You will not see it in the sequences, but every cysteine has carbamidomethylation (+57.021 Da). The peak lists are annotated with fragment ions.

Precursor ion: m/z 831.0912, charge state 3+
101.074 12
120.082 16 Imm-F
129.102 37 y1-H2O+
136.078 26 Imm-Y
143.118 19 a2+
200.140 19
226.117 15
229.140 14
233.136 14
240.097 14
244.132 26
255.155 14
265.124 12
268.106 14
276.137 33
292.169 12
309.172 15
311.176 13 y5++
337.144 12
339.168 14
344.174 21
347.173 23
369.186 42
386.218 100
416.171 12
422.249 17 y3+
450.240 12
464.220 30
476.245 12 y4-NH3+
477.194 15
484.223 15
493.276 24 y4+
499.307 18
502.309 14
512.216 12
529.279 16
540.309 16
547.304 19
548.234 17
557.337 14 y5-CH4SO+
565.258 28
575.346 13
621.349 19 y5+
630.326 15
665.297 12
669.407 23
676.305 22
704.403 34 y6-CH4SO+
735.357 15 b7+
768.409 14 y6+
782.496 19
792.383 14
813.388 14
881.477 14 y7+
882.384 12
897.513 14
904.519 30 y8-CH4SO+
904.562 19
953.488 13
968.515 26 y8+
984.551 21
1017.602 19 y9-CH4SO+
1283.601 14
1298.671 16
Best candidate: AVTGYKDPYTGEQISLFQAM[+15.9949]KK (0.90)
Mods: oxidation on M20 | Elemental formula: C112H175N27O35S | Theoretical neutral mass: 2490.2465 Da | Mass error: +2.1 ppm | Explained intensity: 28% | Bonds covered: 7 of 21 | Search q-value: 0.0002 | Protein match: Plectin (Plec, Q9QXS1) | Protein positions: 2917-2938

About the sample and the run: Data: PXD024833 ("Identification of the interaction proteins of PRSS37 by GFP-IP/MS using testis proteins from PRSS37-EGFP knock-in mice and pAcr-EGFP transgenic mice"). organism=Mus musculus. Experimental condition: material: testis; genotype: PRSS37-EGFP knock-in heterozygous; extract: anti-GFP immunoprecipitation. For digestion, trypsin was used. Instrument for these spectra: TripleTOF 5600.